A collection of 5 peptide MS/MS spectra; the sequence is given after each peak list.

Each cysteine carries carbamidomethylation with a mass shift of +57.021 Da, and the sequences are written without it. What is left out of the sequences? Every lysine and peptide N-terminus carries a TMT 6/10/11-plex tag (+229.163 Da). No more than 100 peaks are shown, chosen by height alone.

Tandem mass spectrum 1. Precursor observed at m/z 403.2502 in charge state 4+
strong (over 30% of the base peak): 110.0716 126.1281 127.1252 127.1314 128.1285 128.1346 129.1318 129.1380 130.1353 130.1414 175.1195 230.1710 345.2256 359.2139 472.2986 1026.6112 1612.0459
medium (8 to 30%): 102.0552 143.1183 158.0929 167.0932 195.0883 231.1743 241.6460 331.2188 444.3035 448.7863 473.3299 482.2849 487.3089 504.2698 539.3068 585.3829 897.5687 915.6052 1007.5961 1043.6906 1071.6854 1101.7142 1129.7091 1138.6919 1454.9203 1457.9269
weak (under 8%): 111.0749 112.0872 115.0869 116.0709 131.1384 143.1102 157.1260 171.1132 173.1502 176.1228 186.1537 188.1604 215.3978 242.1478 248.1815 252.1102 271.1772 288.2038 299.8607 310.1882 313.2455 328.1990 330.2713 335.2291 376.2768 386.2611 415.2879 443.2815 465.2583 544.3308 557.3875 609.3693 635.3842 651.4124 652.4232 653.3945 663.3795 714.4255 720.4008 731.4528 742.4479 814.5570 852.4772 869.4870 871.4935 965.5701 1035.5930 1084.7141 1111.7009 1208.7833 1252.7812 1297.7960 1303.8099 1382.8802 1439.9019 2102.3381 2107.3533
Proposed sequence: ELIEKGHGIR (very high)
Peaks accounted for:
b1 359.2139
b2 472.2986
whole tag 230.1710
H immonium 110.0716
y3 345.2256
tag reporter 129.1318
tag reporter 127.1314
tag reporter 128.1285
tag reporter 126.1281
tag reporter 127.1252
tag reporter 130.1353
tag reporter 130.1414
tag reporter 129.1380
y1 175.1195
tag reporter 128.1346
b3 585.3829
b5 1071.6854
a2 444.3035
a1 331.2188
y5 539.3068
E immonium 102.0552
y7-H2O 1007.5961
y4 2+ 241.6460
int. GI-CO 143.1183
whole tag isotope 231.1743
y1-NH3 158.0929
a5 1043.6906
int. GH 195.0883
int. EK 487.3089
y6 2+ 448.7863
y8 1138.6919
int. GH-CO 167.0932
y4 482.2849
y4 2+ isotope 242.1478
int. KG 415.2879
b4 714.4255
H immonium isotope 111.0749
y3-NH3 328.1990
int. GI 171.1132
a3 557.3875
y2 288.2038
R-NH3 immonium 112.0872
int. GHG 252.1102
int. EKG 544.3308
y1 isotope 176.1228
y2-NH3 271.1772
tag reporter 131.1384
y4-NH3 465.2583
int. KGHG 609.3693

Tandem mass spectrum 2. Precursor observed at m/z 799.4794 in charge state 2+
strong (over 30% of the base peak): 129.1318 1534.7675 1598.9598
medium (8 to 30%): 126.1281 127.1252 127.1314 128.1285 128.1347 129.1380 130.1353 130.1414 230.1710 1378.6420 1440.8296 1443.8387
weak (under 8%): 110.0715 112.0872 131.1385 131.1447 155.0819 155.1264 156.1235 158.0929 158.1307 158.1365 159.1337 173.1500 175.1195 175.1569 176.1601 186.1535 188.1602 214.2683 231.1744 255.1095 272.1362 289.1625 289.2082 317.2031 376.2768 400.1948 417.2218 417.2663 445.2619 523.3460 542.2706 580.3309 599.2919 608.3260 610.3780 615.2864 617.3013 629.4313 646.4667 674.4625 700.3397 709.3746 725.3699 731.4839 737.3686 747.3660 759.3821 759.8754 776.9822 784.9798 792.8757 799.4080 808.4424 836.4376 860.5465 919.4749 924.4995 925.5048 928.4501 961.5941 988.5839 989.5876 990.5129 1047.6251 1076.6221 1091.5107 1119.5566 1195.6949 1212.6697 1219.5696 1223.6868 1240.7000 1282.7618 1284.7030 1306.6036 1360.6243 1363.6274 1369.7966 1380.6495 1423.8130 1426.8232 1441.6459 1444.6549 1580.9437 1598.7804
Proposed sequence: SKGQESFK (high)
Peaks accounted for:
tag reporter 129.1318
tag reporter 130.1353
tag reporter 130.1414
whole tag 230.1710
tag reporter 128.1285
tag reporter 127.1314
tag reporter 129.1380
tag reporter 127.1252
tag reporter 126.1281
tag reporter 128.1347
y1 376.2768
b1 317.2031
y3 610.3780
whole tag isotope 231.1744
tag reporter 131.1385
a1 289.2082
b2 674.4625
tag reporter 131.1447
y2 523.3460
b3 731.4839
a2 646.4667
b5 988.5839
y6 924.4995

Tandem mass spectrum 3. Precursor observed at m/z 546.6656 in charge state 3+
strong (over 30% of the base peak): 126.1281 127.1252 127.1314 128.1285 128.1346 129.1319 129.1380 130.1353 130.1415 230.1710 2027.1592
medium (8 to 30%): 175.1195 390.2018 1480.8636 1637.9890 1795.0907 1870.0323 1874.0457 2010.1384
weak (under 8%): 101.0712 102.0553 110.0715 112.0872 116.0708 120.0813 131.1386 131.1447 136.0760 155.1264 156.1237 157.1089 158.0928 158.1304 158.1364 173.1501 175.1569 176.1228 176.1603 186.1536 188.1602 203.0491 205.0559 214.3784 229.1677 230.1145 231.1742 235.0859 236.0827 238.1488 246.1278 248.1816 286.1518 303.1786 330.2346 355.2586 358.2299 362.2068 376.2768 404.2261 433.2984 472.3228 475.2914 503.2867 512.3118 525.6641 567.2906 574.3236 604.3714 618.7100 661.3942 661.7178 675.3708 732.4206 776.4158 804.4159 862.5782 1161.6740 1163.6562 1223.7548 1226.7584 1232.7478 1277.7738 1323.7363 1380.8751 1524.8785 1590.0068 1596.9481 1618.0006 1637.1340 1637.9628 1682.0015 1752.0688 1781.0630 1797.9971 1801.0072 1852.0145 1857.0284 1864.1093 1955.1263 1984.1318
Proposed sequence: QVFGDEKK (high)
Peaks accounted for:
tag reporter 129.1319
tag reporter 127.1314
tag reporter 127.1252
tag reporter 128.1285
tag reporter 126.1281
tag reporter 130.1415
tag reporter 129.1380
tag reporter 130.1353
whole tag 230.1710
tag reporter 128.1346
precursor 1637.9890
y1 376.2768
b1 358.2299
whole tag isotope 231.1742
y3 862.5782
tag reporter 131.1386
E immonium 102.0553
F immonium 120.0813
a1 330.2346
tag reporter 131.1447
b4 661.3942
b3 604.3714
b5 776.4158
Q immonium 101.0712

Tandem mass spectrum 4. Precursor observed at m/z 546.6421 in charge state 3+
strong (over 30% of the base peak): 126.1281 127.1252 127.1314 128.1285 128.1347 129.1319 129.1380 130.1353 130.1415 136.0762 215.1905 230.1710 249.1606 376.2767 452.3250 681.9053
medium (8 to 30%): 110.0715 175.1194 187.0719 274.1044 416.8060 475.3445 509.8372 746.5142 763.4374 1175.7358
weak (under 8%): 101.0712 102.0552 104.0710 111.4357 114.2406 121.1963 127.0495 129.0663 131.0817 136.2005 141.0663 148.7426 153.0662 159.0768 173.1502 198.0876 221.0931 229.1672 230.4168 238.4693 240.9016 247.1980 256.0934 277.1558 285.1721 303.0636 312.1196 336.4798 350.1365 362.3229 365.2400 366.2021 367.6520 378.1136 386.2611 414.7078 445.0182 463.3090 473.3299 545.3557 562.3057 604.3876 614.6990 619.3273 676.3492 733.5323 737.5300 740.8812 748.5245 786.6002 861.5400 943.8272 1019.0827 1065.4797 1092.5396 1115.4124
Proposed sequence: SSSAGGTSAVEVK (high)
Peaks accounted for:
tag reporter 129.1319
tag reporter 127.1314
tag reporter 127.1252
tag reporter 126.1281
tag reporter 129.1380
tag reporter 128.1285
tag reporter 130.1415
whole tag 230.1710
tag reporter 130.1353
tag reporter 128.1347
y1 376.2767
y2 475.3445
y3 604.3876
b6 676.3492
b4 562.3057
b5 619.3273
E immonium 102.0552

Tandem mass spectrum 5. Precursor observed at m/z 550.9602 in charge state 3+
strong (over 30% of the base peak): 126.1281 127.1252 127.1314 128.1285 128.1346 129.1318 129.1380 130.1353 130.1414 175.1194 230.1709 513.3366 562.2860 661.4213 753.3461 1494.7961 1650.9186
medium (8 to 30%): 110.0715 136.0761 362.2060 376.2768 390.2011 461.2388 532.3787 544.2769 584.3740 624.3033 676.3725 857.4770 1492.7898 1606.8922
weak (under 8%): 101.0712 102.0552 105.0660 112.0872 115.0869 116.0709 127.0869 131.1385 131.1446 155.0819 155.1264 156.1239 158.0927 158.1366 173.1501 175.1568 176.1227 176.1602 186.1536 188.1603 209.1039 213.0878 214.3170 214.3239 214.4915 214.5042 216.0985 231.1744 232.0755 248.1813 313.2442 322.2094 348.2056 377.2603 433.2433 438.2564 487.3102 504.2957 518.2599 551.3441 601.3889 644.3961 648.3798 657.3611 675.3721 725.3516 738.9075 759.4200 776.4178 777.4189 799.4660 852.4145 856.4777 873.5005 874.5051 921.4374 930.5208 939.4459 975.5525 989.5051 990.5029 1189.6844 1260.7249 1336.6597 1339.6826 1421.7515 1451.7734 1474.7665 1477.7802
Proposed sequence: CAYEVSQAHK (very high)
Peaks accounted for:
tag reporter 129.1318
tag reporter 128.1285
tag reporter 127.1314
tag reporter 130.1414
tag reporter 130.1353
tag reporter 127.1252
whole tag 230.1709
tag reporter 126.1281
tag reporter 129.1380
tag reporter 128.1346
y2 513.3366
b4 753.3461
y1 376.2768
b2 461.2388
H immonium 110.0715
Y immonium 136.0761
b1 390.2011
b3 624.3033
y3 584.3740
a1 362.2060
whole tag isotope 231.1744
b5 852.4145
E immonium 102.0552
tag reporter 131.1385
a2 433.2433
Q immonium 101.0712
tag reporter 131.1446
b6 939.4459
b6-H2O 921.4374
y5 799.4660
a4 725.3516
y4-NH3 2+ 348.2056

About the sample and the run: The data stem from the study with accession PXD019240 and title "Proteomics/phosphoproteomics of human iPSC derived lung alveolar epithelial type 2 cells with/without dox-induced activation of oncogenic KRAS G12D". Material from Homo sapiens was analysed. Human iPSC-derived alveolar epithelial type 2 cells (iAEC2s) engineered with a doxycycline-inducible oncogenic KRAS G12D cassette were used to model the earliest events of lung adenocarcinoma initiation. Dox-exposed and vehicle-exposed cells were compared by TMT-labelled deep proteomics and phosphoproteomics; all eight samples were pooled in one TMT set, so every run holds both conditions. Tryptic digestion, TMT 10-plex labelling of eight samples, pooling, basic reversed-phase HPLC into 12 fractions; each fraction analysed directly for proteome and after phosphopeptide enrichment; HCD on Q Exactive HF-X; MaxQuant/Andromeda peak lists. The peptides come from proteins digested with trypsin. Source instrument: Q Exactive HF-X. The peak lists were processed by MaxQuant, which moves fragments of known charge to their 1+ m/z.